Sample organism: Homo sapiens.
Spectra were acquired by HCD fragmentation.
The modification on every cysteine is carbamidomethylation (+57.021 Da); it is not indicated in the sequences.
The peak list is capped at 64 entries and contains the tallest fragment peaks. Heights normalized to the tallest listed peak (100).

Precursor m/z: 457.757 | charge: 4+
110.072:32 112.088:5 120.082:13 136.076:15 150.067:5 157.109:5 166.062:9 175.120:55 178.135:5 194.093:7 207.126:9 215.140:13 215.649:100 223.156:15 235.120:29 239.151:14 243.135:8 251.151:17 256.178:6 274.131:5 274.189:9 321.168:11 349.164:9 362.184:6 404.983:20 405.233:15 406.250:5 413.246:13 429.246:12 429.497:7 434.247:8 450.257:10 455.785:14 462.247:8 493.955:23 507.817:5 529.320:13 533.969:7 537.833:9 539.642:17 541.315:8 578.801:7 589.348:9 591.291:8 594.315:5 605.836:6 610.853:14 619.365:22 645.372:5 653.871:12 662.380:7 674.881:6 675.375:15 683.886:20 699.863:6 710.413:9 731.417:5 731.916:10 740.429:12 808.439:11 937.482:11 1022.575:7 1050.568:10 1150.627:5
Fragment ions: [(175.120, "y1 +R"), (215.649, "y3++ +VR"), (537.833, "y8++"), (619.365, "y9++ +Y"), (413.246, "y9+++"), (683.886, "y10++ +E"), (740.429, "y11++ +L"), (493.955, "y11+++"), (539.642, "y12+++ +H"), (404.983, "y12++++"), (429.246, "y13++++ +P"), (349.164, "b4"), (462.247, "b5 +L"), (591.291, "b6 +E"), (578.801, "b10++"), (699.863, "b12++ +LE"), (157.109, "y1-H2O"), (406.250, "y6-NH3++"), (455.785, "y7-NH3++"), (529.320, "y8-NH3++"), (610.853, "y9-NH3++"), (674.881, "y10-H2O++"), (675.375, "y10-NH3++"), (731.417, "y11-H2O++"), (731.916, "y11-NH3++"), (194.093, "b3-H2O"), (321.168, "a4"), (207.126, "PH-CO internal"), (215.140, "LE-CO internal"), (223.156, "HL-CO internal"), (235.120, "PH internal"), (243.135, "LE internal"), (251.151, "HL internal"), (256.178, "VR internal"), (110.072, "immonium H"), (112.088, "immonium R-NH3"), (120.082, "immonium F"), (136.076, "immonium Y"), (405.233, "y12++++ isotope"), (429.497, "y13++++ isotope")]
Likeliest peptide: GGPHLEYFVRLEVRR
Confidence: 0.99
PTMs: none | Molecular formula: C83H130N26O21 | Calculated monoisotopic mass: 1826.9904 Da | Share of listed intensity explained: 77% | Backbone bonds with an ion: 9 of 14